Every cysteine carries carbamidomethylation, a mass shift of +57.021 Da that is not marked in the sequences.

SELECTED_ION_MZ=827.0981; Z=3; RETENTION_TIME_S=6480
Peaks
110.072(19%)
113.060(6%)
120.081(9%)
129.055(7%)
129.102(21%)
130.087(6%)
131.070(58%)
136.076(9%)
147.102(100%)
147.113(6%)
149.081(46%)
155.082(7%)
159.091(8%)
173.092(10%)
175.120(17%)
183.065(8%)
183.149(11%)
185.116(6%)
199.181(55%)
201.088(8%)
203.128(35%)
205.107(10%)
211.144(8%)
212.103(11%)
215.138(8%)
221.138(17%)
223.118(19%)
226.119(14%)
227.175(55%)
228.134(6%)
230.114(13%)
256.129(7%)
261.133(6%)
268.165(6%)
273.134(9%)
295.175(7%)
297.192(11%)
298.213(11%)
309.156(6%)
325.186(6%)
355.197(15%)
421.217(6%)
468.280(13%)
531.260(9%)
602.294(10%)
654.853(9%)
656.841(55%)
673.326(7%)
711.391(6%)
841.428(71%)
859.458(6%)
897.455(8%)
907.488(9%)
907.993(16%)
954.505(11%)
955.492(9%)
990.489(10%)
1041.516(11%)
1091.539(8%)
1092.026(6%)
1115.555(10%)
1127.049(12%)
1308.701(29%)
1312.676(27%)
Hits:
1. LLATTADAADDLPEKLPAAAGGGAGGR: 0.90
PTMs: none | Elemental formula: C105H175N31O38 | Precursor error: +0.4 ppm | Cleavages seen: 12 of 26 | From protein: Flagellar associated protein (CHLRE_14g614850v5, A0A2K3CXH6) | Residues: 669-695 | Cleavage: one end was not made by the enzyme
Fragment ions: [(175.120, "y1"), (199.181, "a2"), (227.175, "b2"), (298.213, "b3"), (355.197, "internal-PEK"), (421.217, "y11^2"), (468.280, "internal-LPEK"), (531.260, "y7"), (602.294, "y8"), (654.853, "y15^2"), (673.326, "y9"), (711.391, "y16^2"), (841.428, "y11"), (859.458, "b17-H2O^2"), (897.455, "y20^2"), (954.505, "y12"), (990.489, "y22^2"), (1091.539, "y24^2"), (1115.555, "b25-H2O^2"), (1127.049, "y25^2"), (1308.701, "y15")]

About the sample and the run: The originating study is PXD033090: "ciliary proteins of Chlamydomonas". The sample was taken from Chlamydomonas reinhardtii. Experimental condition: strain: 21gr (CC-1690, mt+); genotype: wild type; material: cilia. Enzyme used for proteolysis: trypsin. Fragmentation was carried out by HCD, with Q Exactive HF as the instrument.